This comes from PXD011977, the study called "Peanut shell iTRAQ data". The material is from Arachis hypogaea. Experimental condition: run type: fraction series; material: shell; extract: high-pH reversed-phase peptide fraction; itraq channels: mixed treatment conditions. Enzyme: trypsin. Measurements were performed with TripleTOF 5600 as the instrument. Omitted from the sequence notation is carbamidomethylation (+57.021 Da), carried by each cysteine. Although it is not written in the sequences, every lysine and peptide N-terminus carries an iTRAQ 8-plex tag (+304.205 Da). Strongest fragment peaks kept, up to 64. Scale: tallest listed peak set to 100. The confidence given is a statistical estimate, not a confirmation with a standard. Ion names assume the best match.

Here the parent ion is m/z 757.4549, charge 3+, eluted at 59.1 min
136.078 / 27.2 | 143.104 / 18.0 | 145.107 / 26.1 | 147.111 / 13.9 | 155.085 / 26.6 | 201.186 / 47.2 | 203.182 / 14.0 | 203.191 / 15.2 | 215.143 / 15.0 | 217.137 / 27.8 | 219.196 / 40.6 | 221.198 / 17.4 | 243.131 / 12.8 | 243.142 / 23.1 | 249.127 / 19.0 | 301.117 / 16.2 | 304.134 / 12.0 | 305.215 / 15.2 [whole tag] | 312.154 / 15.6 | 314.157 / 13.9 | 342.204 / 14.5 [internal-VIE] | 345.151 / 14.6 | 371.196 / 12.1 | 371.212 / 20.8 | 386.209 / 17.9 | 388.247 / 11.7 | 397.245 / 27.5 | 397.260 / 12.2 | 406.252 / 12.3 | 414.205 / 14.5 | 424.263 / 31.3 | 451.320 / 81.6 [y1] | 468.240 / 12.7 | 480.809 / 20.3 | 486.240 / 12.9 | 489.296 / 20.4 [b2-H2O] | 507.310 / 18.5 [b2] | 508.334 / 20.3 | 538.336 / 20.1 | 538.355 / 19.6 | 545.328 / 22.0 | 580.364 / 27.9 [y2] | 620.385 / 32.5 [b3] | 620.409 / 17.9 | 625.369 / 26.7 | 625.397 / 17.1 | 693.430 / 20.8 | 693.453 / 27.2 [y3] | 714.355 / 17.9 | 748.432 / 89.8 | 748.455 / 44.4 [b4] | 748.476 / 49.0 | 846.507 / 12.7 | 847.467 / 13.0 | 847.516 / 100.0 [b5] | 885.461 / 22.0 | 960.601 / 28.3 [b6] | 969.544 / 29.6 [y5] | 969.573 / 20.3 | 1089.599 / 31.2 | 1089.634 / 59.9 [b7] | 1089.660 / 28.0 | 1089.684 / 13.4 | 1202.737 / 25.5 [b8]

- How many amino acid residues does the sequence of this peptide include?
  14 residues.

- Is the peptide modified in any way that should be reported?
  No, nothing to report.

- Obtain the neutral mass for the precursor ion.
  In daltons, 2269.343, from (m/z − 1.00728) × 3.

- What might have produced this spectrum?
  1. TTLQVIELVFELEK - high, 99%

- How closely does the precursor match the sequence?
  m/z (calc) = 757.4538; error = +1.5 ppm.

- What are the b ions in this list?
  b2, b3, b4, b5, b6, b7 and b8.

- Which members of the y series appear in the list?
  y1, y2, y3 and y5.